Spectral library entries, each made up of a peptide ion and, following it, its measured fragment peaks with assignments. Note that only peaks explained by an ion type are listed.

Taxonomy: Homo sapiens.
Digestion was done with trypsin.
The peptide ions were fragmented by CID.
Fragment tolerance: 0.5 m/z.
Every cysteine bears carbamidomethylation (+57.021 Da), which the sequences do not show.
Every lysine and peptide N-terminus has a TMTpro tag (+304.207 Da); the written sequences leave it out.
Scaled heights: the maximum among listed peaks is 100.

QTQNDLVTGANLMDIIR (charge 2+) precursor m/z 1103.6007
401.31 = 14 y3
433.27 = 19 b1
662.40 = 13 b3
776.49 = 17 b4
874.57 = 20 y7 or b5-NH3
891.54 = 98 b5
1002.58 = 35 y9
1003.59 = 12 y9 13C
1004.64 = 49 b6
1094.87 = 19 prec-H2O²⁺
1186.86 = 15 b8-H2O
1202.68 = 47 y11
1203.83 = 18 y11 13C
1315.89 = 100 y12
1317.04 = 22 y12 13C
1332.81 = 13 b10
1431.01 = 18 y13
1544.98 = 22 y14
1560.00 = 15 b12
1774.01 = 29 y16
1774.93 = 13 y16 13C
1806.08 = 27 b14
ID confidence: 99%

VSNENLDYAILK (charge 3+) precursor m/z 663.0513
404.39 = 4 b1
451.47 = 51 y1
452.40 = 2 y1 13C
481.38 = 3 b6²⁺
538.94 = 7 b7²⁺
564.55 = 46 y2
565.55 = 5 y2 13C
611.67 = 4 b8-H2O²⁺
620.53 = 34 b8²⁺
646.87 = 3 b9-H2O²⁺
655.89 = 4 b9²⁺
677.61 = 7 y3
712.66 = 100 b10²⁺
748.79 = 4 y4
769.19 = 66 b11²⁺
848.58 = 1 b5
961.71 = 2 b6
1076.80 = 4 b7
1310.96 = 2 b9
ID confidence: 99%

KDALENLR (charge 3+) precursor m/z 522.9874
426.92 = 100 b2²⁺
462.46 = 24 b3²⁺
514.23 = 55 y4-NH3
583.52 = 46 b5²⁺
640.51 = 48 b6²⁺
644.38 = 10 y5
697.21 = 43 b7²⁺
715.58 = 63 y6
ID confidence: 95%

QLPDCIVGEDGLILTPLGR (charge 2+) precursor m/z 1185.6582
433.35 = 47 b1
442.36 = 27 y4
518.38 = 13 a2
543.39 = 16 y5
546.41 = 52 b2
547.36 = 12 b2 13C
656.48 = 18 y6
657.51 = 9 y6 13C
758.49 = 45 b4
759.49 = 17 b4 13C
769.59 = 13 y7
918.55 = 10 b5
939.63 = 100 y9
1031.68 = 14 b6
1054.79 = 17 y10
1130.74 = 34 b7
1131.73 = 31 b7 13C
1240.82 = 34 y12
1316.86 = 15 b9
1317.80 = 15 b9 13C
1339.91 = 15 y13
1431.78 = 72 b10
1432.81 = 72 b10 13C
1601.89 = 10 b12
1612.99 = 23 y15
1825.11 = 30 y17
ID confidence: 99%

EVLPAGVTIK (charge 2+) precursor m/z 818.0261
434.29 = 26 b1
451.38 = 40 y1
505.40 = 6 a2
533.45 = 51 b2
564.52 = 13 y2
618.54 = 8 a3
646.51 = 100 b3
665.62 = 23 y3
764.63 = 6 y4
809.23 = 7 prec-H2O²⁺
853.54 = 9 b6-H2O
871.63 = 6 b6
892.64 = 6 y6
970.72 = 19 b7
971.57 = 7 b7 13C
989.73 = 99 y7
990.69 = 20 y7 13C
1071.78 = 8 b8
1102.83 = 23 y8
1103.90 = 5 y8 13C
1166.79 = 11 b9-H2O
1201.94 = 13 y9
1202.83 = 5 y9 13C
ID confidence: 99%